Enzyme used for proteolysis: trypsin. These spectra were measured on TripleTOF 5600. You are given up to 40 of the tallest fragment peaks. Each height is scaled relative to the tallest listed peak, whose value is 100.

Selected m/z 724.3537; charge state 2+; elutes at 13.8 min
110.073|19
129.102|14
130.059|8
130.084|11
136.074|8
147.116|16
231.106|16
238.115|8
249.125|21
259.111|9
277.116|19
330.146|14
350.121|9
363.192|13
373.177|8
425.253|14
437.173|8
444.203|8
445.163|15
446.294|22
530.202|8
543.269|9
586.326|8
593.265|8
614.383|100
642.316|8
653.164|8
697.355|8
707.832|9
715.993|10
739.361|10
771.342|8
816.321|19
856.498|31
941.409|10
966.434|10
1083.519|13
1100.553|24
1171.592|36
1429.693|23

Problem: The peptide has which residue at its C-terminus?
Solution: Lysine (K)

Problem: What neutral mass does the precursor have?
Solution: Taking the proton mass 1.00728 off the m/z and then multiplying by 2 gives 1446.693 Da.

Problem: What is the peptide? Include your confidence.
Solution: EFADENQPASLVK, probability 99%

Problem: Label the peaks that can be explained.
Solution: 614.383 -> y6; 1171.592 -> y11; 856.498 -> y8; 1100.553 -> y10; 446.294 -> y4; 249.125 -> a2; 277.116 -> b2; 816.321 -> b7-H2O; 147.116 -> y1; 129.102 -> y1-H2O; 330.146 -> b3-H2O; 1083.519 -> y10-NH3; 130.084 -> y1-NH3; 259.111 -> b2-H2O

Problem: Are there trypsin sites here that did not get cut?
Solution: Count: 0.